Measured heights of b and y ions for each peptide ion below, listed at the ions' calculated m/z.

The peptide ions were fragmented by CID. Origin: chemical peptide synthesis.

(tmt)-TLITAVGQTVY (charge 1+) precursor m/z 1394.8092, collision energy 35
444.302	108	b(2)
557.386	257	b(3)
658.434	297	b(4)
729.471	580	b(5)
828.539	999	b(6)
885.561	283	b(7)
1013.619	716	b(8)
1114.667	675	b(9)
1213.735	594	b(10)

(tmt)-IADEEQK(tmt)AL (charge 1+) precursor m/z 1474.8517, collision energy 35
529.318	170	b(3)
560.397	70	y(3)
658.361	80	b(4)
688.456	140	y(4)
787.404	140	b(5)
817.498	120	y(5)
915.462	150	b(6)
946.541	509	y(6)
1061.568	120	y(7)
1132.605	290	y(8)
1272.720	999	b(7)
1343.757	929	b(8)

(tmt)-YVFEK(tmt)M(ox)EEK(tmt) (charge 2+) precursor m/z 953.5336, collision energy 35
376.276	869	y(1)
391.202	10	y(4)++
393.234	480	b(1)
492.302	470	b(2)
505.318	789	y(2)
563.339	80	b(5)++
569.831	200	y(5)++
634.361	380	y(3)
636.857	70	b(6)++
639.370	340	b(3)
701.378	100	b(7)++
707.886	170	y(7)++
757.420	340	y(8)++
765.899	290	b(8)++
768.413	999	b(4)
781.396	180	y(4)
1125.671	440	b(5)
1138.654	380	y(5)
1267.697	130	y(6)
1272.706	90	b(6)
1401.749	300	b(7)
1414.765	300	y(7)
1513.834	150	y(8)
1530.791	400	b(8)

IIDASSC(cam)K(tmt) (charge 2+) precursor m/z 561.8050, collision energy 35
227.175	280	b(2)
342.202	340	b(3)
355.689	100	y(4)++
376.276	719	y(1)
391.207	40	y(5)++
413.239	380	b(4)
448.721	370	y(6)++
500.271	380	b(5)
505.263	180	y(7)++
536.306	999	y(2)
587.304	170	b(6)
623.338	979	y(3)
710.370	889	y(4)
747.334	150	b(7)
781.408	400	y(5)
896.435	949	y(6)

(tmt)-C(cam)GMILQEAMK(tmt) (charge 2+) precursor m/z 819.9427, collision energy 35
376.276	599	y(1)
390.201	140	b(1)
447.222	130	b(2)
507.316	200	y(2)
578.353	999	y(3)
596.835	10	y(8)++
691.347	589	b(4)
707.396	330	y(4)
804.431	410	b(5)
835.455	260	y(5)
932.490	290	b(6)
948.539	549	y(6)
1061.623	619	y(7)
1132.569	230	b(8)
1192.663	70	y(8)
1249.685	220	y(9)
1263.610	300	b(9)

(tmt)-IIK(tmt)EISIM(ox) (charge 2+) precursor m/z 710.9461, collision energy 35
279.137	30	y(2)
343.254	130	b(1)
366.169	20	y(3)
456.338	80	b(2)
471.823	310	b(4)++
479.253	20	y(4)
528.365	629	b(5)++
539.823	20	y(7)++
571.881	999	b(6)++
608.296	20	y(5)
628.423	899	b(7)++
813.596	40	b(3)
942.639	70	b(4)
965.554	60	y(6)
1055.723	110	b(5)
1078.638	120	y(7)
1142.755	60	b(6)
1255.839	40	b(7)

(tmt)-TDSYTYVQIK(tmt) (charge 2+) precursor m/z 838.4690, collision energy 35
331.218	105	b(1)
376.276	614	y(1)
440.279	53	y(5)++
446.245	999	b(2)
489.360	368	y(2)
490.803	53	y(6)++
533.277	298	b(3)
572.334	35	y(7)++
615.850	35	y(8)++
617.418	666	y(3)
673.364	228	y(9)++
696.340	368	b(4)
716.487	614	y(4)
797.388	648	b(5)
879.550	421	y(5)
960.451	421	b(6)
980.598	456	y(6)
1059.520	596	b(7)
1143.661	228	y(7)
1187.578	614	b(8)
1230.693	946	y(8)
1300.662	315	b(9)
1345.720	158	y(9)

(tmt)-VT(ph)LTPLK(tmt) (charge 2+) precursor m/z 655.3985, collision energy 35
329.239	180	b(1)
344.234	40	y(4)++
376.276	180	y(1)
489.360	30	y(2)
491.283	50	y(6)++
510.253	200	b(2)
586.413	999	y(3)
623.337	160	b(3)
687.460	589	y(4)
724.384	130	b(4)
800.544	869	y(5)
934.521	30	b(6)
981.558	40	y(6)

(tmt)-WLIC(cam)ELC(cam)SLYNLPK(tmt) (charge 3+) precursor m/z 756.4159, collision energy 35
376.276	57	y(1)
416.250	11	b(1)
473.328	999	y(2)
586.413	79	y(3)
612.336	11	y(8)++
642.418	34	b(3)
668.878	11	y(9)++
700.456	125	y(4)
733.400	34	y(10)++
802.448	11	b(4)
863.519	91	y(5)
931.491	23	b(5)
1044.575	34	b(6)
1204.606	23	b(7)
1404.722	23	b(9)

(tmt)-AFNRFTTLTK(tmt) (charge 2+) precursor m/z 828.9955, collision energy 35
301.207	193	b(1)
376.276	999	y(1)
433.248	53	b(5)++
448.276	140	b(2)
477.323	859	y(2)
483.772	18	b(6)++
534.295	70	b(7)++
548.340	88	y(7)++
562.319	158	b(3)
590.407	403	y(3)
605.361	123	y(8)++
641.361	280	b(9)++
678.896	175	y(9)++
691.455	491	y(4)
718.420	631	b(4)
792.503	579	y(5)
865.488	88	b(5)
939.571	964	y(6)
966.536	193	b(6)
1067.583	158	b(7)
1095.672	88	y(7)
1180.668	438	b(8)
1209.715	105	y(8)
1281.715	701	b(9)
1356.784	245	y(9)

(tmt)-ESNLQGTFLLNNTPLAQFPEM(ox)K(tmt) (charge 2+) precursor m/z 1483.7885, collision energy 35
523.311	61	y(2)
560.288	153	b(3)
652.354	20	y(3)
673.372	204	b(4)
749.406	612	y(4)
801.430	449	b(5)
858.452	153	b(6)
896.475	377	y(5)
959.500	357	b(7)
1024.533	143	y(6)
1083.577	31	y(17)++
1095.571	265	y(7)
1106.568	530	b(8)
1147.606	10	y(18)++
1204.148	31	y(19)++
1208.655	41	y(8)
1219.652	897	b(9)
1261.170	20	y(20)++
1304.686	102	y(21)++
1305.707	999	y(9)
1332.736	816	b(10)
1406.755	275	y(10)
1446.779	418	b(11)
1520.798	133	y(11)
1560.822	418	b(12)
1634.841	387	y(12)
1661.870	714	b(13)
1747.925	224	y(13)
1758.922	31	b(14)
1861.009	122	y(14)
1872.006	245	b(15)
1943.044	285	b(16)

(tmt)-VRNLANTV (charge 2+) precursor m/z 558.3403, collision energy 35
219.134	70	y(2)
329.239	50	b(1)
333.177	10	y(3)
356.737	90	b(4)++
392.256	100	b(5)++
449.277	450	b(6)++
485.340	519	b(2)
499.801	999	b(7)++
517.298	20	y(5)
599.383	30	b(3)
712.467	50	b(4)
783.504	170	b(5)
787.442	70	y(7)
897.547	180	b(6)
998.594	20	b(7)